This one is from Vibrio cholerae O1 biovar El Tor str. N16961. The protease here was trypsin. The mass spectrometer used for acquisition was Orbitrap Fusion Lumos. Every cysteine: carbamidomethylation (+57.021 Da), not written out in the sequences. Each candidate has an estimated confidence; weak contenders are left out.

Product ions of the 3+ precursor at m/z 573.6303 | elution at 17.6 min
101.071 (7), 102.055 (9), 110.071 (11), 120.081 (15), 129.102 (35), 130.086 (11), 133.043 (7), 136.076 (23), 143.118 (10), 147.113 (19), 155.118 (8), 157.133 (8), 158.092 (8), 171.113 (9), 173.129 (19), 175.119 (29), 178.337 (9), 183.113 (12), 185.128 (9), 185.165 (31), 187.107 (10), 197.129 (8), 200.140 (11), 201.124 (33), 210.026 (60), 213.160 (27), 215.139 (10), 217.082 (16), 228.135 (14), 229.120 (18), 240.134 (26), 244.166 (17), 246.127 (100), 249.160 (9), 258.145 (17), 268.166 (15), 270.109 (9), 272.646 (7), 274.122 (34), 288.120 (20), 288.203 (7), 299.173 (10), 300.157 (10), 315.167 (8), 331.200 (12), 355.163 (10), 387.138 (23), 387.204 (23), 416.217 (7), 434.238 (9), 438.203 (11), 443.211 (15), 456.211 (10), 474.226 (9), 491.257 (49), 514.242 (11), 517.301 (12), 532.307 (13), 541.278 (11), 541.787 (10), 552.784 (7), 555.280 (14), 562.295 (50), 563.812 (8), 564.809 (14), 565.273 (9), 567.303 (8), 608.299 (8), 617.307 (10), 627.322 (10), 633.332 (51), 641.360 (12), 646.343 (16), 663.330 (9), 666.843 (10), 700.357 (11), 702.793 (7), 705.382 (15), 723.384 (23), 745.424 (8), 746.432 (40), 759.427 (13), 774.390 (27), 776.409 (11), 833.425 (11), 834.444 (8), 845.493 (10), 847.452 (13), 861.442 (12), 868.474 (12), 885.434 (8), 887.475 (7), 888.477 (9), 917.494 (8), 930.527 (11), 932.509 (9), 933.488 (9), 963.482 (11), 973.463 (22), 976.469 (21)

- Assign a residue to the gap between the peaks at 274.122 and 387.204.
  Difference 113.082, in line with leucine or isoleucine (L/I) (residue mass 113.084).

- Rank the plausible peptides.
  CILVEKDDIAAGTTGR
Conf.: 99%

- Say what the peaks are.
  102.055 imm. E, 133.043 a(1), 158.092 y(1)-NH3, 175.119 y(1), 272.646 y(6)-H2O++, 274.122 b(2), 300.157 internal DIA, 387.204 b(3), 434.238 y(4), 474.226 y(5)-NH3, 491.257 y(5), 552.784 y(11)++, 562.295 y(6), 608.299 y(12)-H2O++, 617.307 y(12)++, 633.332 y(7), 666.843 y(13)++, 723.384 y(14)++, 861.442 y(9), 973.463 b(8), 976.469 y(10)

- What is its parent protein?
  glycerol-3-phosphate dehydrogenase (VC_A0747, Q9KLJ7), residues 34 to 49.

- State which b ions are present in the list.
  b2, b3 and b8.

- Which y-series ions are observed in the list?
  y1, y4, y5, y6, y7, y9, y10, y11, y12, y13 and y14.

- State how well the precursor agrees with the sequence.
  With a calculated m/z of 573.6296, the error comes to +1.3 ppm.